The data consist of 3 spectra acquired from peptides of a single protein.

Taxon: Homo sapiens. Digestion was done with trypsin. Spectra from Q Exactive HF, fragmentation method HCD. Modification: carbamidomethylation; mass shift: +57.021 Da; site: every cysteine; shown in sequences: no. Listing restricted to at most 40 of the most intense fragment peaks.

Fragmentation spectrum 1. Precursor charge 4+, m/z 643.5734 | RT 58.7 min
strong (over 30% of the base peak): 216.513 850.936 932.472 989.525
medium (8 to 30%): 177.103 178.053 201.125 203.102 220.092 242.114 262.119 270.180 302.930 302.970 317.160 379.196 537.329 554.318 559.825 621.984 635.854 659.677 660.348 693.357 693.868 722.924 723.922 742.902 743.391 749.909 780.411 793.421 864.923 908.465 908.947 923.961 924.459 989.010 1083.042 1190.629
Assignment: TTGFGMIYDSLDYAKKNEPKHR
Match confidence: 99%
Matched peaks:
y15++	932.472
y14++	850.936
y18++	1083.042
y16++	989.010
GFG internal	262.119
b2	203.102
y13++	793.421
y15-NH3++ M+1	924.459
y10++	635.854
y6	780.411
y16+++	659.677
y4	537.329
y12++	749.909
y15+++	621.984
y15-NH3++	923.961
SL internal	201.125
b3-H2O	242.114
y9++	554.318

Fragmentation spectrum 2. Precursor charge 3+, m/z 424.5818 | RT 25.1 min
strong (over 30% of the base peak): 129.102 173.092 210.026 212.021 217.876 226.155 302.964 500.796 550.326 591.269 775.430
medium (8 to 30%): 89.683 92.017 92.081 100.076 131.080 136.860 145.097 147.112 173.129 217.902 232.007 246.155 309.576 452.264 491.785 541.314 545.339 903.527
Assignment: ATVPKTEIREK
Match confidence: 99%
Matched peaks:
y8++	500.796
y1-H2O	129.102
y6	775.430
b2	173.092
y9++	550.326
a2	145.097
y7++	452.264
y8-H2O++	491.785
y7	903.527
y1	147.112
y4	545.339

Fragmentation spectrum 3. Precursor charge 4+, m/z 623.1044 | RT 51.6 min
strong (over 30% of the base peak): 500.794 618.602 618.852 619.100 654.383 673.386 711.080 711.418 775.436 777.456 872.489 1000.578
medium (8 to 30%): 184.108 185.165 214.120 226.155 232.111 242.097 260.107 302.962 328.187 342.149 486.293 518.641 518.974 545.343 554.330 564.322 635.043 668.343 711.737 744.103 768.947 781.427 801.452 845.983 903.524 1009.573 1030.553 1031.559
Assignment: QMVIDVLHPGKATVPKTEIREK
Match confidence: 99%
Matched peaks:
y14++	777.456
p-NH3++++	618.852
y19+++ M+1	711.418
y18+++	673.386
y8	1000.578
p-NH3++++ M+1	619.100
y8++	500.794
p-H2O++++	618.602
y6	775.436
y19+++	711.080
y20+++	744.103
PK internal	226.155
y15++	845.983
y13+++	486.293
b7-H2O	781.427
VID internal	328.187
y17+++	635.043
PGKATV internal	554.330
y7	903.524
b6-H2O	668.343
y15+++	564.322
y14+++ M+1	518.974
y18++	1009.573
y4	545.343
y14-NH3++	768.947
b3-NH3	342.149
y14+++	518.641
b2	260.107
b2-H2O	242.097
a2	232.111

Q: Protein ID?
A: Small ribosomal subunit protein eS24 (RPS24, P62847).

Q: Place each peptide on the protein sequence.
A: QMVIDVLHPGKATVPKTEIREK (22-43), ATVPKTEIREK (33-43), TTGFGMIYDSLDYAKKNEPKHR (69-90).

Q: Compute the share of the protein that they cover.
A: 44/133 residues (33%).